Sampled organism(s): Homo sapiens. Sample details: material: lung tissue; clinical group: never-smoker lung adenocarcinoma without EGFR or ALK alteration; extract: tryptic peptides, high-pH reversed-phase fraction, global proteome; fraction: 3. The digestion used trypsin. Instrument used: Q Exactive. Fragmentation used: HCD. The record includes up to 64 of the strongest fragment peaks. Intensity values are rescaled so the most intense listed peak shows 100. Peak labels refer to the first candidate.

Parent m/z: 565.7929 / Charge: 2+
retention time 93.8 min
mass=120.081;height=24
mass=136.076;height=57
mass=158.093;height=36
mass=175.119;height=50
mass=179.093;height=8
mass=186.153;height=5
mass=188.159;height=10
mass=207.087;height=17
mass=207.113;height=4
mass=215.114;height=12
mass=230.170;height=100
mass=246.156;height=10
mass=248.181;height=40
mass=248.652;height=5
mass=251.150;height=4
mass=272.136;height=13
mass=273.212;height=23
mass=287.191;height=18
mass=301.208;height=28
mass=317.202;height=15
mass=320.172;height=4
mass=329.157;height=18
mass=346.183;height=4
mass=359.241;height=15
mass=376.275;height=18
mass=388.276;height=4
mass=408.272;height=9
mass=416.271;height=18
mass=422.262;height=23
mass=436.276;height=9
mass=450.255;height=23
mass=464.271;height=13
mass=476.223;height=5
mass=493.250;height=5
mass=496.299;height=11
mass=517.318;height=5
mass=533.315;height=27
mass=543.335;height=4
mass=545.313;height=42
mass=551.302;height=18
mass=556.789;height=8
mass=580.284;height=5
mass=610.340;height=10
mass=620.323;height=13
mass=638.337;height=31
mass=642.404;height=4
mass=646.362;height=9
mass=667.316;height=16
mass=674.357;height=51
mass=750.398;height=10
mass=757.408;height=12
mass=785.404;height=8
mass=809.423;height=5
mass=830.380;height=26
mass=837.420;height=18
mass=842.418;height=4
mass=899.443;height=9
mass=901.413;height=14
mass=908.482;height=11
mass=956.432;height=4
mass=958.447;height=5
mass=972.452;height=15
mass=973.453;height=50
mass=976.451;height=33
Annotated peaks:
175.119 → y1 +R
346.183 → y4 +GGG
493.250 → y5 +F
580.284 → y6 +S
667.316 → y7 +S
830.380 → y8 +Y
301.208 → b1 +[TMT6plex]-A
464.271 → b2 +Y
551.302 → b3 +S
638.337 → b4 +S
785.404 → b5 +F
842.418 → b6 +G
899.443 → b7 +G
158.093 → y1-NH3
215.114 → y2-NH3
272.136 → y3-NH3
329.157 → y4-NH3
476.223 → y5-NH3
620.323 → b4-H2O
273.212 → a1
436.276 → a2
610.340 → a4
757.408 → a5
556.789 → p-H2O++
120.081 → imm. F
136.076 → imm. Y
230.170 → tag ion
Proposed peptide: [TMT6plex]-AYSSFGGGR (99%)
Mods: a TMT 6/10/11-plex tag on the N-terminus; Molecular formula: C47[13C]4H76N13[15N]O15; Mass error: -0.6 ppm; Backbone bonds with an ion: 8 of 8; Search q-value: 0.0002; Protein: Eukaryotic translation initiation factor 4H (EIF4H, Q15056); Residues: 11-19; Measured neutral mass: 1129.571 Da; Order not fixed by the main ion series: none